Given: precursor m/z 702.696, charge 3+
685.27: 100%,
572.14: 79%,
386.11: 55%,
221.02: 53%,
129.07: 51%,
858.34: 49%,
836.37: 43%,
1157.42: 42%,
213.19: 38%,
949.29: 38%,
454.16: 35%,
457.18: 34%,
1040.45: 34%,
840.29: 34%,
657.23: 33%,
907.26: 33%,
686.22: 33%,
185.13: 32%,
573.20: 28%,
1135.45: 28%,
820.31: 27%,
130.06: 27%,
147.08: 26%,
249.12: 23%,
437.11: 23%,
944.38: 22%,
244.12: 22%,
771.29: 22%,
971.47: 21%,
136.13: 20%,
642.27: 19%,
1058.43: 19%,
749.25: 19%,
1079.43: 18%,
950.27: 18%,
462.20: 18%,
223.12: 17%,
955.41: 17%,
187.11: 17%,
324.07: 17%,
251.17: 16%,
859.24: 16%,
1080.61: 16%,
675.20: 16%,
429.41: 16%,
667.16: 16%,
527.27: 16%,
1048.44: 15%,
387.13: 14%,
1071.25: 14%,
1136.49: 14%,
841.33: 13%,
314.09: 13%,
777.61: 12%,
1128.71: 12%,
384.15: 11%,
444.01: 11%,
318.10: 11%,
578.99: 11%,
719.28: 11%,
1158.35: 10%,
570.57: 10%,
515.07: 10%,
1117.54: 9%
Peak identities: 685.27 -> b13-H2O++ | 386.11 -> b7++ | 129.07 -> a1 or y1-H2O | 858.34 -> b8 or b16++ | 1157.42 -> b11 | 949.29 -> y8 | 1040.45 -> b10-H2O | 840.29 -> y15++ or b8-H2O | 1135.45 -> y10 | 820.31 -> y7 | 147.08 -> y1 | 771.29 -> b7 | 971.47 -> b9 | 642.27 -> b6 | 1058.43 -> b10 | 749.25 -> b14-H2O++ | 950.27 -> y8 iso1 | 462.20 -> y4 | 527.27 -> b5 | 1048.44 -> y9 | 1136.49 -> y10 iso1 | 719.28 -> y6 | 1158.35 -> b11 iso1
Proposed peptides: {"RLSAVDESLSVETQEAMLK": "99%"}
Mods: none; Bond coverage: 10 of 18; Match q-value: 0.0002; Order not fixed by the main ion series: R1-V5, S8-L9, Q14-E15, A16-L18

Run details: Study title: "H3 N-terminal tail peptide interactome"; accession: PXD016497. Sample from Xenopus laevis. Enzymatic digestion was performed using trypsin. Instrument: Orbitrap Fusion; fragmentation: HCD. Fragment m/z values are accurate only to about 0.5.